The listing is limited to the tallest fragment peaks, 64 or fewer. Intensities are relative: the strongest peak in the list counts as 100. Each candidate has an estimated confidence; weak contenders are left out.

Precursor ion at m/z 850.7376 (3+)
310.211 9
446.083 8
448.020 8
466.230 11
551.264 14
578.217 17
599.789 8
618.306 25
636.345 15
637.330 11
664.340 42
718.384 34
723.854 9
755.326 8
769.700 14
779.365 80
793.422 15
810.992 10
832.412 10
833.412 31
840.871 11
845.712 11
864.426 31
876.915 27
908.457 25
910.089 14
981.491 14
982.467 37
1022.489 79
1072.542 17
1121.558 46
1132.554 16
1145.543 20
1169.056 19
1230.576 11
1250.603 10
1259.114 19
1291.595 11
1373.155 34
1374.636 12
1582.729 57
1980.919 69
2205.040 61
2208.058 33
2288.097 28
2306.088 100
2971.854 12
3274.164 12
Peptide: NVENINNGLYQAGEHFQGVD(+57.02)FK [outside chance] / NVENINNGLYQAGEH(+57.02)FQGVDFK [outside chance]
The doubt is over which residue is modified.
Neutral mass: 2549.191 Da
Peak identities, taking the likeliest candidate:
310.211 9 none
446.083 8 none
448.020 8 none
466.230 11 y3
551.264 14 none
578.217 17 none
599.789 8 none
618.306 25 none
636.345 15 none
637.330 11 none
664.340 42 none
718.384 34 none
723.854 9 none
755.326 8 none
769.700 14 none
779.365 80 none
793.422 15 none
810.992 10 none
832.412 10 none
833.412 31 none
840.871 11 none
845.712 11 none
864.426 31 none
876.915 27 y15²⁺
908.457 25 none
910.089 14 none
981.491 14 none
982.467 37 y17-NH3²⁺
1022.489 79 none
1072.542 17 none
1121.558 46 none
1132.554 16 none
1145.543 20 y9-H2O
1169.056 19 y20²⁺
1230.576 11 none
1250.603 10 none
1259.114 19 none
1291.595 11 y11
1373.155 34 none
1374.636 12 none
1582.729 57 y13
1980.919 69 y17
2205.040 61 none
2208.058 33 y19
2288.097 28 none
2306.088 100 none
2971.854 12 none
3274.164 12 none

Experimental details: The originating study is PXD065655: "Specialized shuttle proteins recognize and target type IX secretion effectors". Origin (species): Flavobacterium johnsoniae. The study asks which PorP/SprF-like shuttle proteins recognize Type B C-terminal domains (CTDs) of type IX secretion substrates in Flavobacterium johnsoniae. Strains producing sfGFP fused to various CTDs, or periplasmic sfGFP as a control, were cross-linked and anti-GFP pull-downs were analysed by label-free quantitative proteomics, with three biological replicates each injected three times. Conditions of this sample: strain: CJ1827 (streptomycin-resistant derivative of ATCC 17061); material: cell lysate; medium: Casitone Yeast Extract (CYE); extract: anti-GFP co-immunoprecipitation after DSSO cross-linking. Cleaved with trypsin. Instrument = Q Exactive Plus. Fragment m/z values are singly charged equivalents where a charge could be assigned, and as recorded otherwise.